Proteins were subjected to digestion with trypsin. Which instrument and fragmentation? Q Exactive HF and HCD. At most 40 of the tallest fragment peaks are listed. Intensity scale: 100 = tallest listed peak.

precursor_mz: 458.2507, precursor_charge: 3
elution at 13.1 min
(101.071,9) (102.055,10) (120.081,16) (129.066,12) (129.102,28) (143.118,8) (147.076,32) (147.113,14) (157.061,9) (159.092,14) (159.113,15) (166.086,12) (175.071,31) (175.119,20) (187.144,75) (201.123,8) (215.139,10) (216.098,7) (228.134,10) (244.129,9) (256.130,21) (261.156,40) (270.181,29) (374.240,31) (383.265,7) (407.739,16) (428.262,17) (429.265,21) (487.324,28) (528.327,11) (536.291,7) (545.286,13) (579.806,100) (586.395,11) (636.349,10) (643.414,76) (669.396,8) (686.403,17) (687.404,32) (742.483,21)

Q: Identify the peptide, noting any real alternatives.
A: TLSQEIRPIC(cam)R (confidence 99%)

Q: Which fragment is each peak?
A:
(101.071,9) [imm(Q)] (102.055,10) [imm(E)] (120.081,16) [?] (129.066,12) [?] (129.102,28) [?] (143.118,8) [?] (147.076,32) [?] (147.113,14) [?] (157.061,9) [?] (159.092,14) [?] (159.113,15) [?] (166.086,12) [?] (175.071,31) [?] (175.119,20) [y1+] (187.144,75) [a2+] (201.123,8) [?] (215.139,10) [b2+] (216.098,7) [?] (228.134,10) [?] (244.129,9) [?] (256.130,21) [?] (261.156,40) [?] (270.181,29) [?] (374.240,31) [?] (383.265,7) [?] (407.739,16) [y6++] (428.262,17) [?] (429.265,21) [?] (487.324,28) [?] (528.327,11) [?] (536.291,7) [y8++] (545.286,13) [y4+] (579.806,100) [y9++] (586.395,11) [?] (636.349,10) [y10++] (643.414,76) [?] (669.396,8) [?] (686.403,17) [?] (687.404,32) [?] (742.483,21) [?]

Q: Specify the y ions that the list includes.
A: y1, y4, y6, y8, y9 and y10.